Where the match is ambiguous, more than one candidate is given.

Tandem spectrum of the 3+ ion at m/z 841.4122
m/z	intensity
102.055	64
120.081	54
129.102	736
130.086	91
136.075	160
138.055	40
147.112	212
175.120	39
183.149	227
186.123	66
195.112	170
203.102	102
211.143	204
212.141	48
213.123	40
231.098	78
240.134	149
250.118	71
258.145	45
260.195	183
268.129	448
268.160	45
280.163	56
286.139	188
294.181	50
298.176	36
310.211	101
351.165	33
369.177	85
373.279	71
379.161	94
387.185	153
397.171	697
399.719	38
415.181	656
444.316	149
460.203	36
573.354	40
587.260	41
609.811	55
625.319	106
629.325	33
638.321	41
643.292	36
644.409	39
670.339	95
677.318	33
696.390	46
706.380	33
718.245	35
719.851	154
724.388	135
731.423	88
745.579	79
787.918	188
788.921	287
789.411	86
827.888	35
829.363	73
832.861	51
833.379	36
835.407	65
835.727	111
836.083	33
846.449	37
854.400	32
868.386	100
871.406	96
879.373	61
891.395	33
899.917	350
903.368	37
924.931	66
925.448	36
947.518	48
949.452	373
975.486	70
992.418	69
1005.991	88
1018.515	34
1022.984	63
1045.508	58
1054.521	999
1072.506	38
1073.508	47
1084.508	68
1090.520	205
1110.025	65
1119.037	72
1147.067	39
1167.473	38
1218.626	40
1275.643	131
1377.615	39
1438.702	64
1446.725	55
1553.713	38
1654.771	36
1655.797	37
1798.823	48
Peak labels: [(147.11, "y(1) +K"), (260.20, "y(2) +L"), (373.28, "y(3) +L"), (444.32, "y(4) +A"), (573.35, "y(5) +E"), (731.42, "y(7) +SA"), (846.45, "y(8) +D"), (975.49, "y(9) +E"), (1090.52, "y(10) +D"), (1218.63, "y(11) +K"), (609.81, "y(11) 2+"), (1275.64, "y(12) +G"), (638.32, "y(12) 2+"), (1438.70, "y(13) +Y"), (719.85, "y(13) 2+"), (1553.71, "y(14) +D"), (1654.77, "y(15) +T"), (827.89, "y(15) 2+"), (871.41, "y(16) 2+ +S"), (1798.82, "y(17) +G"), (899.92, "y(17) 2+"), (949.45, "y(18) 2+ +V"), (1005.99, "y(19) 2+ +I"), (1054.52, "y(20) 2+ +P"), (1119.04, "y(21) 2+ +E"), (286.14, "b(2) +(fo)-EK"), (415.18, "b(3) +E"), (625.32, "b(5) +PI"), (724.39, "b(6) +V"), (1084.51, "b(10)"), (129.10, "y(1)-H2O"), (130.09, "y(1)-NH3"), (1072.51, "y(10)-H2O"), (1073.51, "y(10)-NH3"), (629.33, "y(12)-H2O 2+"), (891.40, "y(17)-NH3 2+"), (1045.51, "y(20)-H2O 2+"), (1110.03, "y(21)-H2O 2+"), (268.13, "b(2)-H2O"), (397.17, "b(3)-H2O"), (706.38, "b(6)-H2O"), (258.15, "a(2)"), (387.19, "a(3)"), (696.39, "a(6)"), (835.41, "prec-H2O 3+"), (835.73, "prec-NH3 3+"), (183.15, "internal-PI-CO"), (186.12, "internal-GK"), (211.14, "internal-PI"), (310.21, "internal-PIV"), (102.06, "immonium E"), (136.08, "immonium Y"), (1655.80, "y(15) isotope")]
Proposed sequence: (fo)-EKEPIVGSTDYGKDEDSAEALLK 55%; EK(fo)EPIVGSTDYGKDEDSAEALLK 35%
Precursor neutral mass: 2521.215 Da

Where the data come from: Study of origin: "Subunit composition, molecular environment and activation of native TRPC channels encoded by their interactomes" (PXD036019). Species listed for the study: Mus musculus and Rattus norvegicus. Brain plasma membrane-enriched fractions solubilised in ComplexioLyte CL-47 or CL-91; anti-TRPC antibody affinity purification on Dynabeads; SDS-PAGE, lanes split at 50 kDa, in-gel tryptic digest; nanoLC C18, positive-mode DDA on LTQ Orbitrap XL or Q Exactive HF-X. Experimental condition: material: brain plasma membrane-enriched fraction; genotype: TRPC1 knockout; treatment: affinity purification with anti-TRPC1 antibodies (1A+1B); extract: solubilised in ComplexioLyte CL-91. Digestion was done with trypsin.